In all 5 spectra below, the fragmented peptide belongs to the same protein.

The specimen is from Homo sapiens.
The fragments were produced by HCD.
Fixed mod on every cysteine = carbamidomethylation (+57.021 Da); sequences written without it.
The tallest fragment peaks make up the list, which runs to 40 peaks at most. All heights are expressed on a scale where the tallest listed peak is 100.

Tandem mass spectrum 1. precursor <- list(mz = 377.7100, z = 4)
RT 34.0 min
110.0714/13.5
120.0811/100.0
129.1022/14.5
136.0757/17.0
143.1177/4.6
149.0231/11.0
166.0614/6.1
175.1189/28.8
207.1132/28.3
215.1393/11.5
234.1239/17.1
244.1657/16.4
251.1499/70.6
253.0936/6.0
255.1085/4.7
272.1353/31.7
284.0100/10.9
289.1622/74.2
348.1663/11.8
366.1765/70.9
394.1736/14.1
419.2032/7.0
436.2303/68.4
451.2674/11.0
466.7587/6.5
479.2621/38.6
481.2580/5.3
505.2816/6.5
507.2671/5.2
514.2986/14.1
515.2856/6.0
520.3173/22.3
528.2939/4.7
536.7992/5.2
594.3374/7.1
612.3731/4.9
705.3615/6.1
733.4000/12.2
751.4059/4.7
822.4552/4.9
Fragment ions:
y1 +R: 175.1189
y2 +N: 289.1622
y3 +F: 436.2303
y4 +A: 507.2671
y6 +PT: 705.3615
y8++ +AR: 466.7587
y9++ +P: 515.2856
b2 +LH: 251.1499
b3 +D: 366.1765
b4 +L: 479.2621
b10++: 536.7992
y2-NH3: 272.1353
y3-NH3: 419.2032
b3-H2O: 348.1663
a4: 451.2674
HD internal: 253.0936
PARPTA internal: 594.3374
imm H: 110.0714
imm F: 120.0811
Match: LHDLPARPTAFNR (near certain)

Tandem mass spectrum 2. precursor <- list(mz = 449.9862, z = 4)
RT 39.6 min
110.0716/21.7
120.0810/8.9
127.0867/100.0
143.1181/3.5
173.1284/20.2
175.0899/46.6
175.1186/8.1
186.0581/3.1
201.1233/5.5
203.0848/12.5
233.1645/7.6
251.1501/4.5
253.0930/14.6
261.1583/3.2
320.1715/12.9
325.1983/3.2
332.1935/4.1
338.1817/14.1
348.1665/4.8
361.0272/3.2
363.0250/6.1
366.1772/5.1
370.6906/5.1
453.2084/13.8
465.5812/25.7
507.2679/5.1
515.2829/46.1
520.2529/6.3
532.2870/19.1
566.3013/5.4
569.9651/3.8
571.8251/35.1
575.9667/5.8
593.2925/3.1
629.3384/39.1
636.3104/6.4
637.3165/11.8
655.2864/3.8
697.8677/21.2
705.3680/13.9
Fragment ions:
y1 +R: 175.1186
y4 +AFN: 507.2679
y6 +PT: 705.3680
y9++ +PAR: 515.2829
y10++ +L: 571.8251
y11++ +D: 629.3384
y12++ +H: 697.8677
y12+++: 465.5812
y14+++ +SL: 532.2870
y15+++ +M: 575.9667
b2 +AM: 203.0848
b6: 655.2864
b12-NH3++: 637.3165
a2: 175.0899
SL-CO internal: 173.1284
SL internal: 201.1233
LH internal: 251.1501
HD internal: 253.0930
SLH-H2O internal: 320.1715
PAR internal: 325.1983
SLH internal: 338.1817
LHD internal: 366.1772
SLHD internal: 453.2084
imm H: 110.0716
imm F: 120.0810
Match: AMSLHDLPARPTAFNR (near certain)

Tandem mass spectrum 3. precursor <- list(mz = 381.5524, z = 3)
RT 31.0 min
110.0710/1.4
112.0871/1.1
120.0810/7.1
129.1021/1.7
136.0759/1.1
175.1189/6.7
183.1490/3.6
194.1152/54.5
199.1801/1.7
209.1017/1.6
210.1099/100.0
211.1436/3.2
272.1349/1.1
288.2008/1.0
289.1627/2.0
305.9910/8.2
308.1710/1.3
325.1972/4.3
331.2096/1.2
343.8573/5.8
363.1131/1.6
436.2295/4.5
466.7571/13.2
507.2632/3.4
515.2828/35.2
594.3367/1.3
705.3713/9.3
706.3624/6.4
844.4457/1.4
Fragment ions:
y1 +R: 175.1189
y2 +N: 289.1627
y3 +F: 436.2295
y4 +A: 507.2632
y6 +PT: 705.3713
y8++ +AR: 466.7571
y9++ +P: 515.2828
y9+++: 343.8573
b2 +LP: 211.1436
y2-NH3: 272.1349
y7-NH3: 844.4457
a2: 183.1490
PAR internal: 325.1972
PARPTA internal: 594.3367
imm R-NH3: 112.0871
imm F: 120.0810
Match: LPARPTAFNR (near certain)

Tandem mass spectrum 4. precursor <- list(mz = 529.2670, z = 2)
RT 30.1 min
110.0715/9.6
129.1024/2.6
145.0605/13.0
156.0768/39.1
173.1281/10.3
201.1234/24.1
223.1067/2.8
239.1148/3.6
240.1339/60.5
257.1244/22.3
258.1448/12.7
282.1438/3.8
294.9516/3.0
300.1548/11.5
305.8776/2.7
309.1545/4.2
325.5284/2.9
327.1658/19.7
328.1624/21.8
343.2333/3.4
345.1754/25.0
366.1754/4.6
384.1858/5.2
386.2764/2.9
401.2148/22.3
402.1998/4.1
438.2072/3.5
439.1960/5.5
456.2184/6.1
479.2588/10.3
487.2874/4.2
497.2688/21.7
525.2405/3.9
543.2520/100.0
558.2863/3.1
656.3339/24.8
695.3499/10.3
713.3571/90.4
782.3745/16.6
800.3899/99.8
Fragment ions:
y1 +H: 156.0768
y2 +T: 257.1244
y3 +A: 328.1624
y4 +Q: 456.2184
y5 +S: 543.2520
y6 +L: 656.3339
y7 +G: 713.3571
y8 +S: 800.3899
b2 +GS: 145.0605
b3 +L: 258.1448
b4 +S: 345.1754
b5 +G: 402.1998
y2-H2O: 239.1148
y4-H2O: 438.2072
y4-NH3: 439.1960
y5-H2O: 525.2405
y7-H2O: 695.3499
y8-H2O: 782.3745
b3-H2O: 240.1339
b4-H2O: 327.1658
b5-H2O: 384.1858
b6-H2O: 497.2688
SL-CO internal: 173.1281
SL internal: 201.1234
imm H: 110.0715
Match: GSLSGLSQATH (near certain)

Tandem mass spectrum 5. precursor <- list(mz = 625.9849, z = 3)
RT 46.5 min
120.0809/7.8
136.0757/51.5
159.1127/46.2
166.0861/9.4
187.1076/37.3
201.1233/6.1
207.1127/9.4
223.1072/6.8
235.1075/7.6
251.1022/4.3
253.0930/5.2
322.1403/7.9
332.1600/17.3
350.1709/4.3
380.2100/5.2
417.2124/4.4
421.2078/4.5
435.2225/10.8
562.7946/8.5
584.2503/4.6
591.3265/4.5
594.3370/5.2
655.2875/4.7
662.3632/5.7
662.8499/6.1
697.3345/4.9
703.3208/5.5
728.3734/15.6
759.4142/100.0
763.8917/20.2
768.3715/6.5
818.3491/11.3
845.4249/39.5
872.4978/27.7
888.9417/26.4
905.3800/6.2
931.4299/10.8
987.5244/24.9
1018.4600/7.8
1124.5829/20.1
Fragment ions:
y1 +F: 166.0861
y4 +PTA: 435.2225
y5 +R: 591.3265
y6 +A: 662.3632
y7 +P: 759.4142
y7++: 380.2100
y8 +L: 872.4978
y9 +D: 987.5244
y10 +H: 1124.5829
y10++: 562.7946
y12++ +SL: 662.8499
y13++ +M: 728.3734
y14++ +A: 763.8917
y15++ +Y: 845.4249
y16++ +S: 888.9417
b2 +VS: 187.1076
b3 +Y: 350.1709
b4 +A: 421.2078
y4-H2O: 417.2124
b3-H2O: 332.1600
a2: 159.1127
SL internal: 201.1233
YA-CO internal: 207.1127
SY-CO internal: 223.1072
YA internal: 235.1075
SY internal: 251.1022
HD internal: 253.0930
SYA internal: 322.1403
PARPTA internal: 594.3370
imm F: 120.0809
imm Y: 136.0757
Match: VSYAMSLHDLPARPTAF (near certain)

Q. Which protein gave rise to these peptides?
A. Transmembrane and coiled-coil domains protein 2 (TMCC2, O75069).

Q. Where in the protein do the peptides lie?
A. VSYAMSLHDLPARPTAF (132-148), AMSLHDLPARPTAFNR (135-150), LHDLPARPTAFNR (138-150), LPARPTAFNR (141-150), GSLSGLSQATH (408-418).

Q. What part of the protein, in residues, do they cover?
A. 30 of 709 amino acid residues (4%).